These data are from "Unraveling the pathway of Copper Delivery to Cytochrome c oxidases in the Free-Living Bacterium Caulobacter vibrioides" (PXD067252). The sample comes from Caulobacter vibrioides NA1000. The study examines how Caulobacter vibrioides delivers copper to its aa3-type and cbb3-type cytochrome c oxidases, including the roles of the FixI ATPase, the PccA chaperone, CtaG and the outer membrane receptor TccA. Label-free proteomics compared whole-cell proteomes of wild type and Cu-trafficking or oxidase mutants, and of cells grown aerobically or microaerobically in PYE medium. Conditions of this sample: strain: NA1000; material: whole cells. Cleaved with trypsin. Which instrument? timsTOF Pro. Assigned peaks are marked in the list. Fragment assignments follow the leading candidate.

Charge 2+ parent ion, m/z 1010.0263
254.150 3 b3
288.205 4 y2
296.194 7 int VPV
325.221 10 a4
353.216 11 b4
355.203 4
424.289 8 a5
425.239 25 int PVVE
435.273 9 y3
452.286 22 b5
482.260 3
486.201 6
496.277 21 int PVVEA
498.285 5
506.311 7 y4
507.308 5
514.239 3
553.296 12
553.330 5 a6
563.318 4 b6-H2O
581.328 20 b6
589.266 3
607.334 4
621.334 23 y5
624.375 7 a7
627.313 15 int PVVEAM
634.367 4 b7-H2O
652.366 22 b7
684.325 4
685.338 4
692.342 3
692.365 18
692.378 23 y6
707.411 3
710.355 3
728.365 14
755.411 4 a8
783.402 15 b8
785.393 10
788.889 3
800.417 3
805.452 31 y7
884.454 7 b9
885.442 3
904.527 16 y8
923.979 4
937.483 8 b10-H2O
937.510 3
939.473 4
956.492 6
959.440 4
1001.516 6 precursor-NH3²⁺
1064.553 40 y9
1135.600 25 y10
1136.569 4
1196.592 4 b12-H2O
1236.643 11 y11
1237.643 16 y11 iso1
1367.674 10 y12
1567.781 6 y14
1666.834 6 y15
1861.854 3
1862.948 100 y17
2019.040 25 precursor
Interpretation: GVPVVEAMTAC[Carbamidomethyl]VLADAFLR [0.99]
Chemical formula: C89H147N23O26S2 | Mass error: +2.5 ppm | Share of listed intensity explained: 80% | Bonds covered: 16 of 18 | Taxon: Caulobacter vibrioides